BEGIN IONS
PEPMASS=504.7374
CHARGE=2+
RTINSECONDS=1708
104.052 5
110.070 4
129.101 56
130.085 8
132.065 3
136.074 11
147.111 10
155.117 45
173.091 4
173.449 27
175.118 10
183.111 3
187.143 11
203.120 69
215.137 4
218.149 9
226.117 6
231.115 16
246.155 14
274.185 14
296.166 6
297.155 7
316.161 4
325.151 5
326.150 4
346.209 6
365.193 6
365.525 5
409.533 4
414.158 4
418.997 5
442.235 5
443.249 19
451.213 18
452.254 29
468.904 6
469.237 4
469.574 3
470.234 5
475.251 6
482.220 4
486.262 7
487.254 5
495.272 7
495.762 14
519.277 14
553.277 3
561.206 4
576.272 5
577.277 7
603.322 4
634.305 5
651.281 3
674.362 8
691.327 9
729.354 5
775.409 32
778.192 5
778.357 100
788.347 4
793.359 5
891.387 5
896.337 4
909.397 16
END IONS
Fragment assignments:
mz,ion
147.111,y1
218.149,y2
519.277,y5
634.305,y6
691.327,y7
778.357,y8
909.397,y9
231.115,b2
129.101,y1-18
130.085,y1-17
891.387,y9-18
203.120,a2
104.052,imm(M)
Interpretation: VMSGDTAEAK - almost certain
PTMs: none; Chemical formula: C40H69N11O17S; Calculated mass: 1007.4594 Da; Error: +0.9 ppm; Protein match: Large ribosomal subunit protein uL2 (rplB, A0A3E2V8H8); Position in protein: 117-126; Species: Enterocloster citroniae; Measured neutral mass: 1007.460 Da

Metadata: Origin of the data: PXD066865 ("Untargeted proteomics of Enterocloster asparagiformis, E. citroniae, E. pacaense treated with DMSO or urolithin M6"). Digestion was done with trypsin. Note that the instrument was Orbitrap Fusion.